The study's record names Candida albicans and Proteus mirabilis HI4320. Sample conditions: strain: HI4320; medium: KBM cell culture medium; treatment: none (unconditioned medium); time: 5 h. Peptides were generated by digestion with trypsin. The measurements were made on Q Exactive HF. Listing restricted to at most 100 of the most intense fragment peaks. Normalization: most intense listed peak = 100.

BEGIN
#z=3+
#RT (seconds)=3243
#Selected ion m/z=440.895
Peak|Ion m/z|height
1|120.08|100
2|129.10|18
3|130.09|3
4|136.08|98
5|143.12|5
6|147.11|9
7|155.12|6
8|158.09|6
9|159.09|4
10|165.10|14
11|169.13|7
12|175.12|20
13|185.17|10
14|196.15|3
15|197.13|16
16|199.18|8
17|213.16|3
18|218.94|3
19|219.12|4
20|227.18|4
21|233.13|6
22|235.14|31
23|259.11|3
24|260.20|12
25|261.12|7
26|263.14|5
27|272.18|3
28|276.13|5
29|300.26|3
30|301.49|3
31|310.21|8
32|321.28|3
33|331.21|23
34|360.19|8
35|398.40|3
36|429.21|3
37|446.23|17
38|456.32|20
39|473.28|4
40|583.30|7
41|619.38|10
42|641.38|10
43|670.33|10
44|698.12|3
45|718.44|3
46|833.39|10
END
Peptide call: FQLVYSHN[Deamidated]GVR
Reliability: 99%
Next best: none close
Mods: deamidation on N8; Intensity explained: 63%; Precursor neutral mass: 1319.663 Da
Labelled peaks: [(120.08, "immonium F"), (136.08, "immonium Y"), (158.09, "y1-NH3"), (175.12, "y1"), (185.17, "int(LV-CO)"), (213.16, "int(LV)"), (235.14, "int(VY-CO)"), (259.11, "b2-NH3"), (263.14, "int(VY)"), (276.13, "b2"), (331.21, "y3"), (429.21, "y4-NH3"), (446.23, "y4"), (583.30, "y5"), (670.33, "y6"), (833.39, "y7")]